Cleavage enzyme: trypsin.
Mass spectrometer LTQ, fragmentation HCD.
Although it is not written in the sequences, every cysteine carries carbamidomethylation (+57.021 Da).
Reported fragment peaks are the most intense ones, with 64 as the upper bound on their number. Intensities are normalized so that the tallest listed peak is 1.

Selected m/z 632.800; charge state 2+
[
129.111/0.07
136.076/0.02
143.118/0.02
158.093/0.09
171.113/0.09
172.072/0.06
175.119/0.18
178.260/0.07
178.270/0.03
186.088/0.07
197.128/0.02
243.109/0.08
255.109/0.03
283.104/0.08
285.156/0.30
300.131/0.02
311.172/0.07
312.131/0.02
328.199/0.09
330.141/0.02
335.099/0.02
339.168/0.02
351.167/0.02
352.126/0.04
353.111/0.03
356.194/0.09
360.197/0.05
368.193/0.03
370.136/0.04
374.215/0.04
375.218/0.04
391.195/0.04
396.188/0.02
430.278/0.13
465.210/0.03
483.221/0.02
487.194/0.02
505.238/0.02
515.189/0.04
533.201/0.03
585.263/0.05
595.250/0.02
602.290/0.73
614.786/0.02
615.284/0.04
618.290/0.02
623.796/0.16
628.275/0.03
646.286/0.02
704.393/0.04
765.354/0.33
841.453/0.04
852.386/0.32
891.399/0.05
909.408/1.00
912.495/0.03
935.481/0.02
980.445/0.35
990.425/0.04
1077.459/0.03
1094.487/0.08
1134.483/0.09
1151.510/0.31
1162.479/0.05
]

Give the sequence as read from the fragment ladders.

Precursor at m/z 632.800 and 2+, hence neutral mass 1263.585 Da.

Start at 19.018 (water plus a proton) and follow the y series from the C-terminus:
y1 175.119: +156.101 = R
y3 391.195: +216.076 = a gap consistent with D + T, or E + S
y4 505.238: +114.043 = N
y5 602.290: +97.052 = P
y6 765.354: +163.064 = Y
y7 852.386: +87.032 = S
y8 909.408: +57.022 = G
y9 980.445: +71.037 = A
y10 1094.487: +114.042 = N
y11 1151.510: +57.023 = G
From the end of the y ladder to the whole peptide (MH+): 113.08 = L/I

The b ions, taken from the N-terminus, build up from a proton (1.007):
b2 171.113: +170.106 = a gap consistent with A + V, or G + L/I
b3 285.156: +114.043 = N
b4 356.194: +71.038 = A

So far the sequence reads LGNAGSYPN(216.076 Da)R, with masses in place of the unread parts. Leu and Ile weigh the same, so both are written L.

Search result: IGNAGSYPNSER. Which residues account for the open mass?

Gap 216.076 -> SE (216.075)
The peptide's calculated mass is 1263.584 Da.

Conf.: 99%
Explained peaks: 136.076 [imm Y], 143.118 [a2], 158.093 [y1-NH3], 171.113 [b2], 172.072 [int(GN)], 175.119 [y1], 186.088 [int(NA)], 243.109 [int(GNA)], 285.156 [b3], 300.131 [int(GNAG)], 328.199 [a4], 330.141 [int(NAGS)], 339.168 [b4-NH3], 356.194 [b4], 391.195 [y3], 396.188 [b5-NH3], 483.221 [b6-NH3], 505.238 [y4], 585.263 [y5-NH3], 602.290 [y5], 623.796 [precursor-H2O^2], 646.286 [b7-NH3], 765.354 [y6], 852.386 [y7], 891.399 [y8-H2O], 909.408 [y8], 980.445 [y9], 1077.459 [y10-NH3], 1094.487 [y10], 1134.483 [y11-NH3], 1151.510 [y11]